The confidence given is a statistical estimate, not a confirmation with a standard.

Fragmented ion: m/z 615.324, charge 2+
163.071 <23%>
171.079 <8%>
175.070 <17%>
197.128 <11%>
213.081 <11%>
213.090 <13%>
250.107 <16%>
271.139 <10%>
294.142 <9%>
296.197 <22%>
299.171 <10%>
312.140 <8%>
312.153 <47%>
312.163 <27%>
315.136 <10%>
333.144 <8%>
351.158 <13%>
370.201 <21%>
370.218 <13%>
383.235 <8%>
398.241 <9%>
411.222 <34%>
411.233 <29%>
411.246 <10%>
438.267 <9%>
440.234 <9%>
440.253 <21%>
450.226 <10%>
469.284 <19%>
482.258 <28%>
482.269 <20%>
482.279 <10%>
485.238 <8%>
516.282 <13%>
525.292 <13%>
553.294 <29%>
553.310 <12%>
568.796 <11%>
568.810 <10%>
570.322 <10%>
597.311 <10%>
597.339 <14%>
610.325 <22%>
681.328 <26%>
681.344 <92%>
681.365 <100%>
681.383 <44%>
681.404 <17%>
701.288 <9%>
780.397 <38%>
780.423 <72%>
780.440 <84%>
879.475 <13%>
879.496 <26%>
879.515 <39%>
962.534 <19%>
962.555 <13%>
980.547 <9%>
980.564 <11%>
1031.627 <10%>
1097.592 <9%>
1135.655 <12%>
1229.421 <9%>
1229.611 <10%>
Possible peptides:
* DPVVAAGAVVTSSG (0.99)
Modifications: none
Formula: C52H88N14O20
Calculated mass: 1228.6299 Da
Share of listed intensity explained: 39%
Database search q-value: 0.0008
From protein: Sialidase-1 (NEU1, Q99519)
Location: 315-328
Species: Homo sapiens
Measured neutral mass: 1228.633 Da
Labelled peaks: 163.071 = y2, 250.107 = y3, 351.158 = y4, 450.226 = y5, 213.090 = b2, 312.153 = b3, 411.222 = b4, 482.258 = b5, 553.294 = b6, 610.325 = b7, 681.365 = b8, 780.423 = b9, 879.496 = b10, 980.547 = b11, 333.144 = y4-18, 294.142 = b3-18, 962.534 = b11-18, 271.139 = internal AAGA, 296.197 = internal PVV, 299.171 = internal VAAG

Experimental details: Material from Homo sapiens was analysed. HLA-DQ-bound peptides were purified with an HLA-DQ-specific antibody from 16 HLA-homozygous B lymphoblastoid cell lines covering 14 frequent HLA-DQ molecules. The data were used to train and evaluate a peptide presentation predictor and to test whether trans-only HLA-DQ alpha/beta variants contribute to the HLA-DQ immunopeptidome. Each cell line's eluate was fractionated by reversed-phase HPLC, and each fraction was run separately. No protease step here; the peptides were measured undigested. Acquisition instrument: TripleTOF 5600.